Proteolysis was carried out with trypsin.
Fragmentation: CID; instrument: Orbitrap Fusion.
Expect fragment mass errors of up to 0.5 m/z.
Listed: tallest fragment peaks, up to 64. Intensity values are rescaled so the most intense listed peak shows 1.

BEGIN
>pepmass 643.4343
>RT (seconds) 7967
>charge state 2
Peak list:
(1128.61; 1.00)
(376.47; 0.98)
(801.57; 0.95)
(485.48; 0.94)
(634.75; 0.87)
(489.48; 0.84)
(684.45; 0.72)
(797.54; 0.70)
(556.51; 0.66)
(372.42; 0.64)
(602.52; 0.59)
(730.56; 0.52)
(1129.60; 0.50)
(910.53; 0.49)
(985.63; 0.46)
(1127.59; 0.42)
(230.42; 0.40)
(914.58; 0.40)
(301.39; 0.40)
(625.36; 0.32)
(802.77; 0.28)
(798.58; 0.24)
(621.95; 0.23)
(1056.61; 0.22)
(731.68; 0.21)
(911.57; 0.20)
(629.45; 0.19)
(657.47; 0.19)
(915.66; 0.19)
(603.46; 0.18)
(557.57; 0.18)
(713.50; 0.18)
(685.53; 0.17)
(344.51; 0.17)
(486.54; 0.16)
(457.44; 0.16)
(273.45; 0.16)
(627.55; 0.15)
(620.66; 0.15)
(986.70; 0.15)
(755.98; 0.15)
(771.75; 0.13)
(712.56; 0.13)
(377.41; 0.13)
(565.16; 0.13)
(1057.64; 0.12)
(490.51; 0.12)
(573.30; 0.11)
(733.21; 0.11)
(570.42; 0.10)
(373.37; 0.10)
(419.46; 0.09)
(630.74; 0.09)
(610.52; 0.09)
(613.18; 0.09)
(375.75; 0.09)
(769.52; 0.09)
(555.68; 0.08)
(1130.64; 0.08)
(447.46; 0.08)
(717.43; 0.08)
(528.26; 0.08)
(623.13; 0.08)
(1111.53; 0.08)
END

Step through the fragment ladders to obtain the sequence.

A precursor at m/z 643.4343 with charge 2+ means a neutral mass of 1284.854 Da.

Reading from the C-terminal end, the y series starts at water plus a proton (19.018):
y1 376.47: +357.45 = K(+229.16)
y2 489.48: +113.01 = L/I
y3 602.52: +113.04 = L/I
y4 730.56: +128.04 = Q
y5 801.57: +71.01 = A
y6 914.58: +113.01 = L/I
y7 985.63: +71.05 = A
From the last y ion to the intact peptide (MH+): 300.23 = A with the terminal +229.16

With a proton (1.007) as the starting point, the b ladder from the N-terminus reads:
b1 301.39: +300.38 = A with the terminal +229.16
b2 372.42: +71.03 = A
b3 485.48: +113.06 = L/I
b4 556.51: +71.03 = A
b5 684.45: +127.94 = Q
b6 797.54: +113.09 = L/I
b7 910.53: +112.99 = L/I
From the final b ion to the whole peptide (MH+ minus water): 357.32 = K(+229.16)

The match is (tmt)-AALAQLLK(tmt) (calculated mass 1284.854 Da). Caveat: nothing in these steps tells L from I.

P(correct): 99%
Fragment matches:
376.47  y1
801.57  y5
485.48  b3
634.75  p-H2O²⁺
489.48  y2
684.45  b5
797.54  b6
556.51  b4
372.42  b2
602.52  y3
730.56  y4
910.53  b7
985.63  y7
914.58  y6
301.39  b1
802.77  y5 13C
798.58  b6 13C
731.68  y4 13C
911.57  b7 13C
915.66  y6 13C
603.46  y3 13C
557.57  b4 13C
713.50  y4-NH3
685.53  b5 13C
344.51  a2
486.54  b3 13C
457.44  a3
273.45  a1
986.70  y7 13C
377.41  y1 13C
490.51  y2 13C
373.37  b2 13C